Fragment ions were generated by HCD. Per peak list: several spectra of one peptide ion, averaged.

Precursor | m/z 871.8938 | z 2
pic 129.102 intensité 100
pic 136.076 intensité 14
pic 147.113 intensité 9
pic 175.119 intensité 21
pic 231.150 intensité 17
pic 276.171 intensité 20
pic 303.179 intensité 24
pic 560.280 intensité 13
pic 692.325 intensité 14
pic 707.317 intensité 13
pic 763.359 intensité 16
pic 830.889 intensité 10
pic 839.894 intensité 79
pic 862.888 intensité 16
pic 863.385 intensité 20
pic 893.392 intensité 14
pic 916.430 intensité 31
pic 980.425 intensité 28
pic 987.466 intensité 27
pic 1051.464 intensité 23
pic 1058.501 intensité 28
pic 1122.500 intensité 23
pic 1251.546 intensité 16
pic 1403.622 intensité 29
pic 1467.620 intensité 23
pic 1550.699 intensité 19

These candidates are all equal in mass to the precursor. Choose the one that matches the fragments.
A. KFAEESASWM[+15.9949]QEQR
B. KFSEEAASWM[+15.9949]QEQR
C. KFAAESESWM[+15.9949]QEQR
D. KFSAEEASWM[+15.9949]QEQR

B - KFSEEAASWM[+15.9949]QEQR. b and y ions matched to peaks: 11 for A, 13 for B, 9 for C and 11 for D.

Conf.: high
Marked peaks:
ion	m/z
precursor-CH4SO^2	839.894
y7-CH4SO	916.430
y12-CH4SO	1403.622
y9-CH4SO	1058.501
y7	980.425
y8-CH4SO	987.466
y2	303.179
y8	1051.464
y9	1122.500
y12	1467.620
y1	175.119
precursor-NH3^2	863.385
b2	276.171
y13-CH4SO	1550.699
b7	763.359
y10	1251.546
precursor-H2O^2	862.888
b6	692.325
y6	893.392
y4	560.280
y5	707.317